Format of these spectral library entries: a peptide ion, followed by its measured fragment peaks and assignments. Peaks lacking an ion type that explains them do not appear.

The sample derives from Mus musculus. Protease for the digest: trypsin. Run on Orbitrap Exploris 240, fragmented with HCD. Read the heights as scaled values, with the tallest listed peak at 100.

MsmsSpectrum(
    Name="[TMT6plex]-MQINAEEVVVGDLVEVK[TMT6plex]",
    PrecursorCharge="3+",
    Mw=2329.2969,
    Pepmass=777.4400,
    msms=[(171.149, 9, "int(VV-CO)"), (199.144, 5, "int(VV)"), (201.087, 8, "int(AE)"), (201.123, 5, "int(EV-CO)"), (213.159, 3, "int(LV)"), (229.118, 7, "int(EV)"), (230.170, 22, "cleaved tag"), (241.082, 4, "int(EE-H2O)"), (259.092, 12, "int(EE)"), (272.124, 11, "int(VGD)"), (286.140, 6, "int(GDL)"), (330.129, 5, "int(AEE)"), (361.211, 3, "b(1)+"), (371.192, 4, "int(VVGD)"), (376.275, 61, "y(1)+"), (385.207, 4, "int(VGDL)"), (444.172, 3, "int(NAEE)"), (475.344, 43, "y(2)+"), (489.269, 17, "b(2)+"), (586.376, 8, "y(3)-H2O+"), (602.353, 20, "b(3)+"), (604.387, 63, "y(3)+"), (703.455, 49, "y(4)+"), (716.396, 37, "b(4)+"), (787.433, 36, "b(5)+"), (816.539, 13, "y(5)+"), (916.476, 37, "b(6)+"), (931.567, 11, "y(6)+"), (988.587, 36, "y(7)+"), (1017.525, 6, "a(7)+"), (1045.518, 100, "b(7)+"), (1087.655, 12, "y(8)+"), (1144.587, 43, "b(8)+"), (1186.727, 4, "y(9)+"), (1243.656, 12, "b(9)+"), (1342.725, 3, "b(10)+"), (1514.772, 3, "b(12)+")]
)
Confidence: 99%

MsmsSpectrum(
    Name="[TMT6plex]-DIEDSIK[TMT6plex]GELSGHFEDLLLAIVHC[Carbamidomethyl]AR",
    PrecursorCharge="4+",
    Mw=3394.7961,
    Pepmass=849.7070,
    msms=[(110.071, 33, "immonium H"), (120.081, 12, "immonium F"), (175.119, 5, "y(1)+"), (230.170, 8, "cleaved tag"), (246.155, 2, "y(2)+"), (321.661, 2, "y(5)++"), (345.197, 2, "b(1)+"), (378.202, 2, "y(6)++"), (392.145, 2, "int(FED)"), (406.187, 5, "y(3)+"), (413.721, 2, "y(7)++"), (526.218, 3, "y(4)-NH3+"), (529.203, 2, "int(HFED)"), (543.245, 13, "y(4)+"), (614.000, 18, "b(13)+++"), (630.365, 7, "b(7)++"), (642.314, 16, "y(5)+"), (663.022, 7, "b(14)+++"), (702.351, 11, "b(4)+"), (706.036, 15, "b(15)+++"), (723.397, 12, "b(9)++"), (738.373, 6, "y(6)-NH3+"), (744.379, 100, "b(16)+++"), (755.398, 19, "y(6)+"), (779.939, 10, "b(10)++"), (782.073, 18, "b(17)+++"), (789.381, 3, "b(5)+"), (814.452, 3, "b(11)-H2O++"), (819.768, 5, "b(18)+++"), (820.104, 8, "b(18)+++ 13C"), (823.456, 10, "b(11)++"), (826.435, 37, "y(7)+"), (842.959, 6, "b(12)-H2O++"), (851.966, 37, "b(12)++"), (920.497, 10, "b(13)++"), (939.519, 33, "y(8)+"), (1052.603, 13, "y(9)+"), (1116.068, 7, "b(16)++"), (1165.691, 6, "y(10)+"), (1172.605, 2, "b(17)++"), (1173.111, 4, "b(17)++ 13C"), (1280.715, 7, "y(11)+"), (1409.762, 6, "y(12)+"), (1556.817, 4, "y(13)+")]
)
Confidence: 99%

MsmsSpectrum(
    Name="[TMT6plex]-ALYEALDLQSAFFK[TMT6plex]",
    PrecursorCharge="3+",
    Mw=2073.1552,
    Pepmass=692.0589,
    msms=[(120.081, 52, "immonium F"), (136.076, 20, "immonium Y"), (201.123, 11, "int(LD-CO)"), (229.118, 12, "int(LD)"), (230.170, 36, "cleaved tag"), (242.150, 6, "int(LQ)"), (300.155, 7, "int(ALD)"), (376.275, 58, "y(1)+"), (414.291, 15, "b(2)+"), (523.344, 53, "y(2)+"), (577.355, 19, "b(3)+"), (670.412, 48, "y(3)+"), (678.397, 10, "a(4)+"), (706.397, 59, "b(4)+"), (741.449, 24, "y(4)+"), (749.437, 11, "a(5)+"), (759.423, 4, "b(5)-H2O+"), (777.434, 76, "b(5)+"), (828.481, 34, "y(5)+"), (890.520, 14, "b(6)+"), (956.543, 9, "y(6)+"), (1005.545, 100, "b(7)+"), (1118.629, 7, "b(8)+")]
)
Confidence: 99%

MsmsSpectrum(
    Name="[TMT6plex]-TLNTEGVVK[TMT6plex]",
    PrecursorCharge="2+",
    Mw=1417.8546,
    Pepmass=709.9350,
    msms=[(230.170, 100, "cleaved tag"), (303.223, 14, "a(1)+"), (331.217, 46, "b(1)+"), (376.275, 59, "y(1)+"), (416.306, 8, "a(2)+"), (426.291, 4, "b(2)-H2O+"), (444.301, 27, "b(2)+"), (475.344, 35, "y(2)+"), (530.350, 7, "a(3)+"), (558.344, 30, "b(3)+"), (574.411, 7, "y(3)+"), (631.396, 5, "a(4)+"), (631.434, 42, "y(4)+"), (659.391, 14, "b(4)+"), (700.928, 11, "prec-H2O++"), (701.425, 25, "prec-NH3++"), (742.467, 3, "y(5)-H2O+"), (788.434, 23, "b(5)+"), (845.456, 28, "b(6)+"), (861.523, 17, "y(6)+"), (916.529, 13, "a(7)+"), (944.524, 34, "b(7)+"), (957.559, 2, "y(7)-H2O+"), (958.542, 3, "y(7)-NH3+"), (975.566, 21, "y(7)+"), (1043.594, 24, "b(8)+"), (1088.650, 17, "y(8)+")]
)
Confidence: 99%

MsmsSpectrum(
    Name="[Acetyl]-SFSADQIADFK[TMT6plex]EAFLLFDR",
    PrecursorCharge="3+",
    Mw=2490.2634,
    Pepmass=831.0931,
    msms=[(120.081, 100, "immonium F"), (175.119, 23, "y(1)+"), (230.170, 33, "cleaved tag"), (259.108, 21, "b(2)-H2O+"), (346.139, 37, "b(3)-H2O+"), (364.151, 7, "b(3)+"), (417.177, 12, "b(4)-H2O+"), (684.396, 6, "y(9)++"), (757.929, 25, "y(10)++"), (810.451, 7, "y(6)+"), (815.444, 11, "y(11)++"), (850.963, 35, "y(12)++"), (881.488, 12, "y(7)+"), (907.507, 13, "y(13)++"), (963.024, 13, "y(14)-NH3++"), (971.536, 9, "y(14)++"), (1010.531, 10, "y(8)+"), (1029.048, 11, "y(15)++")]
)
Confidence: 99%